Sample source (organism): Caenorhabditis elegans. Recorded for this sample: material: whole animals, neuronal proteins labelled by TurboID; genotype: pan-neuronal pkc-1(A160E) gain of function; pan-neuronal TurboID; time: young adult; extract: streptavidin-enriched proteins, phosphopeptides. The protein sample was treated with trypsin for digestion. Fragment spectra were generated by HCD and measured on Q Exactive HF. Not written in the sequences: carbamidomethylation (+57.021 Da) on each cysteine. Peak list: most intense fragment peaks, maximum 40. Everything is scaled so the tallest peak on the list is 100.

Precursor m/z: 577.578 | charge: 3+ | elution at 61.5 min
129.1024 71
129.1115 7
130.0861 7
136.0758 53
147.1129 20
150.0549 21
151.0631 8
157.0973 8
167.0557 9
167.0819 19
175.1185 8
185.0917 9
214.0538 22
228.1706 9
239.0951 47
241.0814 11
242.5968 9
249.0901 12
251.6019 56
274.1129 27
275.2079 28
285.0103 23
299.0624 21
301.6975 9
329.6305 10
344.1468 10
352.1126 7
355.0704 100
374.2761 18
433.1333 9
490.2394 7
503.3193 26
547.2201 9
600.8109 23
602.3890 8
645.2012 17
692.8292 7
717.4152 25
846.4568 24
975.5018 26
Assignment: TM[+15.9949]DS[+79.9663]PQEEDVEVKK (0.99)
Molecular formula: C67H112N17O32PS; Share of listed intensity explained: 39%; Bond coverage: 10 of 13; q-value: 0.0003; Protein match: Putative choline-phosphate cytidylyltransferase (pcyt-1, P49583); Residues: 15-28; Species: Caenorhabditis elegans; Precursor neutral mass: 1729.712 Da; Residues the ladder does not order: T1-M2, D3-S4, P5-Q6
Peaks accounted for: 129.1024 -> y1-H2O, 130.0861 -> y1-NH3, 147.1129 -> y1, 185.0917 -> b2-CH4SO, 249.0901 -> b2, 275.2079 -> y2, 301.6975 -> y5 2+, 344.1468 -> EDV internal, 374.2761 -> y3, 503.3193 -> y4, 600.8109 -> y10 2+, 602.3890 -> y5, 692.8292 -> y12-H3PO4 2+, 717.4152 -> y6, 846.4568 -> y7, 975.5018 -> y8